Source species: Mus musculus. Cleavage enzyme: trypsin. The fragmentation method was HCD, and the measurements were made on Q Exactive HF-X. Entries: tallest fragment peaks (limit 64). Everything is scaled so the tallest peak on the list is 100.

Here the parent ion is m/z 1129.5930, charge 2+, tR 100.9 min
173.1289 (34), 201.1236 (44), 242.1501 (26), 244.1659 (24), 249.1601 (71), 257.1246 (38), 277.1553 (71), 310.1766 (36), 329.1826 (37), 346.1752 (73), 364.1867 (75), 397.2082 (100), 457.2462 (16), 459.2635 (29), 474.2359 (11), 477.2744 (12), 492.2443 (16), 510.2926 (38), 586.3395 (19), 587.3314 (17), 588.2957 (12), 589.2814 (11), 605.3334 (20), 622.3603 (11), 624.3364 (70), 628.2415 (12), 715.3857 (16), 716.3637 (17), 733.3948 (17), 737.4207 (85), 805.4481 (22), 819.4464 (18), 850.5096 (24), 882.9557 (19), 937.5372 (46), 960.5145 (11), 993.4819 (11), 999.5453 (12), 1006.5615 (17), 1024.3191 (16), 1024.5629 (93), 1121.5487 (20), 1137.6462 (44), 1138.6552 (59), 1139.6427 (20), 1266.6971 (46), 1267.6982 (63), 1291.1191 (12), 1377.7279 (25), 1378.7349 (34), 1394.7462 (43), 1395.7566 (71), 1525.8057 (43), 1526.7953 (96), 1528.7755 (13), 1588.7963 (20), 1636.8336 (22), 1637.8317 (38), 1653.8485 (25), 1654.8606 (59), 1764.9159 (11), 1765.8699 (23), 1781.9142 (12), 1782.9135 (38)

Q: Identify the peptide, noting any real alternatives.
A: YLSLQQMQELSSILNLSYK
How sure: secure, 99%

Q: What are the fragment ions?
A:
310.1766: y2
397.2082: y3
510.2926: y4
624.3364: y5
737.4207: y6
850.5096: y7
937.5372: y8
1024.5629: y9
1137.6462: y10
1266.6971: y11
1394.7462: y12
1525.8057: y13
1653.8485: y14
1781.9142: y15
277.1553: b2
364.1867: b3
477.2744: b4
605.3334: b5
733.3948: b6
1121.5487: b9
1006.5615: y9-H2O
1377.7279: y12-NH3
1636.8336: y14-NH3
1764.9159: y15-NH3
882.9557: y15-NH3++
346.1752: b3-H2O
459.2635: b4-H2O
588.2957: b5-NH3
715.3857: b6-H2O
716.3637: b6-NH3
249.1601: a2
173.1289: internal LS-CO
201.1236: internal LS
242.1501: internal LQ
257.1246: internal QQ
329.1826: internal SLQ
1138.6552: y10 iso1
1267.6982: y11 iso1
1378.7349: y12-NH3 iso1
1395.7566: y12 iso1
1637.8317: y14-NH3 iso1